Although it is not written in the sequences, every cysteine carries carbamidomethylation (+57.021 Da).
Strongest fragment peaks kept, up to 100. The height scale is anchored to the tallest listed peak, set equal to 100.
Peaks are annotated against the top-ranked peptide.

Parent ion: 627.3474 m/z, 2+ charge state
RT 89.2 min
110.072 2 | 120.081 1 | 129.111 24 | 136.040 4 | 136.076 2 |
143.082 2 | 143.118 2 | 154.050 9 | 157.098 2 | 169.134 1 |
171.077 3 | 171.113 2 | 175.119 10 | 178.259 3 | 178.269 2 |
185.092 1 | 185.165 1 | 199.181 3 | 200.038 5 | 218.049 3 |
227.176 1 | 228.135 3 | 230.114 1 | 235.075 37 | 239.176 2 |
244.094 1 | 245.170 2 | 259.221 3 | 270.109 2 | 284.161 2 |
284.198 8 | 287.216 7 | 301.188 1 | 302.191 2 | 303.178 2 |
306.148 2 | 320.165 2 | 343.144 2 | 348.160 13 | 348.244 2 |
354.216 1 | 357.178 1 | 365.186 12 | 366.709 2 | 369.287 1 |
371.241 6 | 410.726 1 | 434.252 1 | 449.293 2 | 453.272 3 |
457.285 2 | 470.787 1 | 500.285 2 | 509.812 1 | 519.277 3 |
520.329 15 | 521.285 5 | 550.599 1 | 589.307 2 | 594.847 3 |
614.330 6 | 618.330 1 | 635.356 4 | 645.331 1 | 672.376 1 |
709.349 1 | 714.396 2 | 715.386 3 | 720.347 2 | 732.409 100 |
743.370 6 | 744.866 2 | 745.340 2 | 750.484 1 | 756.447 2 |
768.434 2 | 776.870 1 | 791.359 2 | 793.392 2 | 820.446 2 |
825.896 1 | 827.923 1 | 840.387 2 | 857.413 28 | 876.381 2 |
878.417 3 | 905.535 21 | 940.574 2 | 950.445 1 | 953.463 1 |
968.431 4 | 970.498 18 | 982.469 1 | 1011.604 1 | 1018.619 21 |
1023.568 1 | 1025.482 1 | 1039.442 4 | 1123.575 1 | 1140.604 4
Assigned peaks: 175.119: y_1 | 371.241: y_3 | 500.285: y_4 | 614.330: y_5 | 743.370: y_6 | 857.413: y_7 | 970.498: y_8 | 1140.604: y_10 | 171.113: b_2 | 284.198: b_3 | 354.216: y_3-NH3 | 840.387: y_7-NH3 | 953.463: y_8-NH3 | 1123.575: y_10-NH3 | 143.118: a_2
Assignment: LGIINENEPVR
Estimated confidence: 99%
Modifications: none | Elemental formula: C54H92N16O18 | Calculated monoisotopic mass: 1252.6776 Da | Backbone bonds with an ion: 9 of 10 | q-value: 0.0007 | Protein: Phosphoribosylaminoimidazole-succinocarboxamide synthase (purC-1, A0AAN1BFX8) | Residues: 236-246 | Taxon: Rhizobium etli | Measured neutral mass: 1252.680 Da

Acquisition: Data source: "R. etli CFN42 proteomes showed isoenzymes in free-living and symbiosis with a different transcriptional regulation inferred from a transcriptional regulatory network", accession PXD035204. Organism of origin: Rhizobium etli CFN 42. Experimental condition: strain: CFN42; material: free-living cells; setting: free-living culture; time: 6 h growth; medium: minimal medium with ammonium chloride and succinate. Proteolytic enzyme: trypsin. The spectra come from LTQ, and fragmentation was by HCD.